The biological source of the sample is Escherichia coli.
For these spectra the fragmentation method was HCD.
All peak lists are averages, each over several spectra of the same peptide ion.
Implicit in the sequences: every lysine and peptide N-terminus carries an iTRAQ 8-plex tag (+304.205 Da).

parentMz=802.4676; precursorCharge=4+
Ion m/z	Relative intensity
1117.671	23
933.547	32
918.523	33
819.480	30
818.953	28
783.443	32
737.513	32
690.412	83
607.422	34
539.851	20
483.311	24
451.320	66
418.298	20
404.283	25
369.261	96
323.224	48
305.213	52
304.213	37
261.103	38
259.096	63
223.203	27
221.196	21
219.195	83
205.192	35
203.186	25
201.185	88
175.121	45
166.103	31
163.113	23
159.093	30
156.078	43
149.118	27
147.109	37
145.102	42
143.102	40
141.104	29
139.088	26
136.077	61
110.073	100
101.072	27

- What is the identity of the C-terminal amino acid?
  Arginine [R].

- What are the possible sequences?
  KPMLWDADALNLLAINPDKR
Posterior probability: 99%

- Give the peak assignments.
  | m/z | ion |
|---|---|
| 175.121 | y1 |
| 607.422 | y2 |
| 304.213 | y2(2+) |
| 819.480 | y4 |
| 933.547 | y5 |
| 1117.671 | y7 |
| 737.513 | b1 |
| 369.261 | b1(2+) |
| 483.311 | b3(2+) |
| 539.851 | b4(2+) |
| 690.412 | b6(2+) |
| 783.443 | b8(2+) |
| 818.953 | b9(2+) |
| 159.093 | imm. W |
| 305.213 | tag ion |

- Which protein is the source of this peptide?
  Bifunctional NAD(P)H-hydrate repair enzyme Nnr (nnr, P31806), residues 348 to 367.